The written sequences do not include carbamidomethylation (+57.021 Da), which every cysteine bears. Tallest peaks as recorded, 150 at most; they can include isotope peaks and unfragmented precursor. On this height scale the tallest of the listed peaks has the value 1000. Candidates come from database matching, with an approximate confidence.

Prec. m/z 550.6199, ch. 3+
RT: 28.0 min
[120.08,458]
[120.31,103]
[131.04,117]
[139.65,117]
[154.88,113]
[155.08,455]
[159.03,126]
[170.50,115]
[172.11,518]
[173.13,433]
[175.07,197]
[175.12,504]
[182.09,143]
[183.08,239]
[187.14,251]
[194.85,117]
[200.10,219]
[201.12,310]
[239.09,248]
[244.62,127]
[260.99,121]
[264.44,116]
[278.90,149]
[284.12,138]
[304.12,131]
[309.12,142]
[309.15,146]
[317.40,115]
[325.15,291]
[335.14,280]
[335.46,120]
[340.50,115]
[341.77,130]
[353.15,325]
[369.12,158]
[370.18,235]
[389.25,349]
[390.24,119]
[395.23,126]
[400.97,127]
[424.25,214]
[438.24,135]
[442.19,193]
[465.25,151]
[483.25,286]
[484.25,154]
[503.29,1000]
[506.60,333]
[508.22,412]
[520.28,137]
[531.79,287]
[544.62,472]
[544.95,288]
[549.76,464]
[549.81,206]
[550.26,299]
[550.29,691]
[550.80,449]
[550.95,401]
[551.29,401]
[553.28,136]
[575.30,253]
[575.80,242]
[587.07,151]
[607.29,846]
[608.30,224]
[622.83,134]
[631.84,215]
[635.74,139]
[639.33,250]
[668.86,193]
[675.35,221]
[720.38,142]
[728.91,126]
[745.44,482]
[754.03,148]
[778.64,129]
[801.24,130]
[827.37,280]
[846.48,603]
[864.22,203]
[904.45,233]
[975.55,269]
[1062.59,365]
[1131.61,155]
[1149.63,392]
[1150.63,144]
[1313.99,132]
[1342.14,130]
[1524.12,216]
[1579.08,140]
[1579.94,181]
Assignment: QATSISSETK[GG]NTLR, 99%
Mods: a diglycine remnant of ubiquitin on K10 | Molecular formula: C66H116N22O27 | Calculated monoisotopic mass: 1648.8380 Da | Error: -0.1 ppm | Bonds covered: 10 of 13 | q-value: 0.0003 | Protein: DNA mismatch repair protein Msh6 (MSH6, P52701) | Protein's organism: Homo sapiens | Stretches of unproven order: Q1-A2, T3-S4, T12-L13
Fragment assignments:
* 172.11 = a2
* 175.12 = y1
* 182.09 = b2-18
* 183.08 = b2-17
* 200.10 = b2
* 284.12 = b3-17
* 304.12 = internal SSE
* 370.18 = b4-18
* 389.25 = y3
* 483.25 = b5-18
* 484.25 = b5-17
* 503.29 = y4
* 531.79 = y8^2+
* 544.62 = precursor-18^3+
* 544.95 = precursor-18^3+ 13C
* 575.30 = y9^2+
* 575.80 = y9^2+ 13C
* 622.83 = y10-18^2+
* 631.84 = y10^2+
* 675.35 = b7
* 745.44 = y5
* 846.48 = y6
* 975.55 = y7
* 1062.59 = y8
* 1131.61 = y9-18
* 1149.63 = y9
* 1150.63 = y9 13C

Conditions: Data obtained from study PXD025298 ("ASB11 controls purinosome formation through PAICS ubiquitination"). The sample analysed here came from Homo sapiens. Cleavage enzyme: trypsin. These are HCD spectra.